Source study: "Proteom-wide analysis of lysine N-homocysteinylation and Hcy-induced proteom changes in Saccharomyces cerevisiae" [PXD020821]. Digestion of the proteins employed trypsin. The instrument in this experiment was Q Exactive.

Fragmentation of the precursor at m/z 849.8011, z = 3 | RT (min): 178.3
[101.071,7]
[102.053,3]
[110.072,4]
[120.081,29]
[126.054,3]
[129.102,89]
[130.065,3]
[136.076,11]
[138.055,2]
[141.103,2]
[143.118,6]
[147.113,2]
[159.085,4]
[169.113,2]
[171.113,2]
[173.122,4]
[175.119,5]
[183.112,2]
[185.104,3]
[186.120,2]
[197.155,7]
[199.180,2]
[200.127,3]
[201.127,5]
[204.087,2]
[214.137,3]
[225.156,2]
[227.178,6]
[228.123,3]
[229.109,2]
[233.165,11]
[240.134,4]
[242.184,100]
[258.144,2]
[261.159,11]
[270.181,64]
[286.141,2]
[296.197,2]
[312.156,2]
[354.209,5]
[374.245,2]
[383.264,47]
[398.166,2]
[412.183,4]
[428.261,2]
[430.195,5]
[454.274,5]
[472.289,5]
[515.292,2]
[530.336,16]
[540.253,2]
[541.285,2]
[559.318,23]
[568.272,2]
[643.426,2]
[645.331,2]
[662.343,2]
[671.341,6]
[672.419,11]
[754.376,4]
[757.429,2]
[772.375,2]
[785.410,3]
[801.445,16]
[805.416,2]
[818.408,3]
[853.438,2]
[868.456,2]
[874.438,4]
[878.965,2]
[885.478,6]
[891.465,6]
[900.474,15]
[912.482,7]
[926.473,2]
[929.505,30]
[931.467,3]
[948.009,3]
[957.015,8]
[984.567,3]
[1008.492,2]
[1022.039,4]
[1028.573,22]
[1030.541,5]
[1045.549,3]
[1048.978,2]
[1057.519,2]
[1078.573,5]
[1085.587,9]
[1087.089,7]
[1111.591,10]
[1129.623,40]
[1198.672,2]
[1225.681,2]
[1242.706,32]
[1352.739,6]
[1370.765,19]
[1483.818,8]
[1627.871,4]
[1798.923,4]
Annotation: none
Candidates, best first: unknown